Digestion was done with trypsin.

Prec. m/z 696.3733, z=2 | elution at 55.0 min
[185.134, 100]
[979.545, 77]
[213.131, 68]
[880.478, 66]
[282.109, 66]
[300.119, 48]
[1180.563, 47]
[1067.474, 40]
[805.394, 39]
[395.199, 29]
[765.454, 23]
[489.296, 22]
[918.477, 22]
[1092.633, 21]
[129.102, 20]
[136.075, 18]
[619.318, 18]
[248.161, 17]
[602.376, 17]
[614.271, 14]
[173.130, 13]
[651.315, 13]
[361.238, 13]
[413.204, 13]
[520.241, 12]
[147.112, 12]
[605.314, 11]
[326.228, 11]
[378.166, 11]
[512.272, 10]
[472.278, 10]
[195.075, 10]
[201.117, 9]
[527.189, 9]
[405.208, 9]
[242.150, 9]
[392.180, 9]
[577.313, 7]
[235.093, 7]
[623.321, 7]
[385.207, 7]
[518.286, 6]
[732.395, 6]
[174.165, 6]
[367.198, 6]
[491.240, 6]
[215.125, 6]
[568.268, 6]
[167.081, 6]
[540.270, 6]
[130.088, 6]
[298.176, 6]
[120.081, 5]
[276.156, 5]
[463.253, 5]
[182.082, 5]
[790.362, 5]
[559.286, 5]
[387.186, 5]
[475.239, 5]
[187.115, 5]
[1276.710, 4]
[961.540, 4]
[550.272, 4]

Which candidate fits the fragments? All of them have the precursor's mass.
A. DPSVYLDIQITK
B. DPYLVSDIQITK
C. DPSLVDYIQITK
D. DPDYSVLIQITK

Answer: C
Counting the matched b and y ions gives 9 for A, 7 for B, 13 for C and 7 for D.

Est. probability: 99%
What each peak is:
129.102	y1-H2O
130.088	y1-NH3
136.075	immonium Y
147.112	y1
195.075	b2-H2O
242.150	internal IQ
248.161	y2
282.109	b3-H2O
298.176	internal PSL
300.119	b3
361.238	y3
378.166	internal VDY
385.207	a4
392.180	internal DYI
395.199	b4-H2O
413.204	b4
472.278	y4-NH3
489.296	y4
512.272	b5
520.241	internal DYIQ
765.454	y6
790.362	b7
880.478	y7
961.540	y8-H2O
979.545	y8
1092.633	y9
1276.710	y11